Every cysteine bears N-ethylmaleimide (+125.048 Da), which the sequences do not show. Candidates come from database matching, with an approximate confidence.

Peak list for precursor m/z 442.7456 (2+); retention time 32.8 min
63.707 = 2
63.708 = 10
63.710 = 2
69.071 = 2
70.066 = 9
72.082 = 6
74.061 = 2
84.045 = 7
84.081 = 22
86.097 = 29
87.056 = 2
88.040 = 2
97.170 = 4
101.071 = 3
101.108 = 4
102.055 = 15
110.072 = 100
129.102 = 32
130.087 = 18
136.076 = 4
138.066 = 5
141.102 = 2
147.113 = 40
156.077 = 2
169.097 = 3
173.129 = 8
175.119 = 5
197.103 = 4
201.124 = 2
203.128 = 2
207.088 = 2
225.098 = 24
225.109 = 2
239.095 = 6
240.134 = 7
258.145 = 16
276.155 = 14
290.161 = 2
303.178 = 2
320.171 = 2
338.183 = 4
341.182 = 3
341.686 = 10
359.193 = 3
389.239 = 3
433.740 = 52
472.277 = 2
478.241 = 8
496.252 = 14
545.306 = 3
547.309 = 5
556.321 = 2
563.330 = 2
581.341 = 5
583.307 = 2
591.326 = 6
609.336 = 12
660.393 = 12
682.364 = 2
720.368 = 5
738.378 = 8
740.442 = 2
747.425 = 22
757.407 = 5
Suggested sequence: HSLSAIEK
How sure: near certain, 99%
Also possible: n/a
Error: +0.4 ppm
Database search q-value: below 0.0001
Neutral mass: 883.477 Da
Ions assigned:
63.707 = 2 ?
63.708 = 10 ?
63.710 = 2 ?
69.071 = 2 ?
70.066 = 9 ?
72.082 = 6 ?
74.061 = 2 ?
84.045 = 7 Imm-E-H2O
84.081 = 22 Imm-K-NH3
86.097 = 29 Imm-L/I
87.056 = 2 ?
88.040 = 2 ?
97.170 = 4 ?
101.071 = 3 ?
101.108 = 4 Imm-K
102.055 = 15 Imm-E
110.072 = 100 Imm-H
129.102 = 32 y1-H2O+
130.087 = 18 y1-NH3+
136.076 = 4 ?
138.066 = 5 ?
141.102 = 2 ?
147.113 = 40 y1+
156.077 = 2 ?
169.097 = 3 ?
173.129 = 8 int(SL-CO)
175.119 = 5 ?
197.103 = 4 a2+
201.124 = 2 int(SL)
203.128 = 2 ?
207.088 = 2 b2-H2O+
225.098 = 24 b2+
225.109 = 2 ?
239.095 = 6 ?
240.134 = 7 ?
258.145 = 16 y2-H2O+
276.155 = 14 y2+
290.161 = 2 ?
303.178 = 2 ?
320.171 = 2 b3-H2O+
338.183 = 4 b3+
341.182 = 3 ?
341.686 = 10 ?
359.193 = 3 int(SLSA)
389.239 = 3 y3+
433.740 = 52 precursor-H2O++
472.277 = 2 ?
478.241 = 8 b5-H2O+
496.252 = 14 b5+
545.306 = 3 ?
547.309 = 5 y5+
556.321 = 2 ?
563.330 = 2 ?
581.341 = 5 a6+
583.307 = 2 ?
591.326 = 6 b6-H2O+
609.336 = 12 b6+
660.393 = 12 y6+
682.364 = 2 ?
720.368 = 5 b7-H2O+
738.378 = 8 b7+
740.442 = 2 ?
747.425 = 22 y7+
757.407 = 5 ?

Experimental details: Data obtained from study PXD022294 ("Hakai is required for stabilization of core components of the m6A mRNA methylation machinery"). Sample origin: Drosophila melanogaster. Protease: trypsin. Instrument used: Q Exactive Plus. Fragmentation used: HCD.